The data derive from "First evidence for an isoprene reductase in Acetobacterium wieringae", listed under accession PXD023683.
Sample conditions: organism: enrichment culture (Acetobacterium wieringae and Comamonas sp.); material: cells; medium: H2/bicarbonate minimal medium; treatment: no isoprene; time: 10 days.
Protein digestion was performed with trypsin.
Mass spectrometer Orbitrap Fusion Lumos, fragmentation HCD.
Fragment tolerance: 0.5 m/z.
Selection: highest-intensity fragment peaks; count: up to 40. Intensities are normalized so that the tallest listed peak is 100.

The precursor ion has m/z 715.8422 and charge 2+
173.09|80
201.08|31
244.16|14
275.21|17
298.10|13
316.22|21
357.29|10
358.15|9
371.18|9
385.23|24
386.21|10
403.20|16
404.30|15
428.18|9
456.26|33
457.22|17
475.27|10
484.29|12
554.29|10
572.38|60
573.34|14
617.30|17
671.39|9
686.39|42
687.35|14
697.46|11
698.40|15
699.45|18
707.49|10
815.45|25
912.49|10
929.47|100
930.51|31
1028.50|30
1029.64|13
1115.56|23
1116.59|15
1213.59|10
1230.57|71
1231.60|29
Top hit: SIDSVNENPAEGAK (confidence 0.99)
Error: +0.9 ppm
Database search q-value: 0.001
Order not fixed by the main ion series: S1-I2, A13-K14
Labelled peaks:
173.09|80 "a2+"
201.08|31 "b2+"
244.16|14 "?"
275.21|17 "y3+"
298.10|13 "b3-H2O+"
316.22|21 "b3+"
357.29|10 "?"
358.15|9 "?"
371.18|9 "?"
385.23|24 "b4-H2O+"
386.21|10 "?"
403.20|16 "b4+"
404.30|15 "y4+"
428.18|9 "?"
456.26|33 "y9-H2O++"
457.22|17 "?"
475.27|10 "y5+"
484.29|12 "b5-H2O+"
554.29|10 "y6-H2O+"
572.38|60 "y6+"
573.34|14 "y6+ isotope"
617.30|17 "?"
671.39|9 "?"
686.39|42 "y7+"
687.35|14 "y7+ isotope"
697.46|11 "?"
698.40|15 "?"
699.45|18 "?"
707.49|10 "?"
815.45|25 "y8+"
912.49|10 "y9-NH3+"
929.47|100 "y9+"
930.51|31 "y9+ isotope"
1028.50|30 "y10+"
1029.64|13 "y10+ isotope"
1115.56|23 "y11+"
1116.59|15 "y11+ isotope"
1213.59|10 "b12+"
1230.57|71 "y12+"
1231.60|29 "y12+ isotope"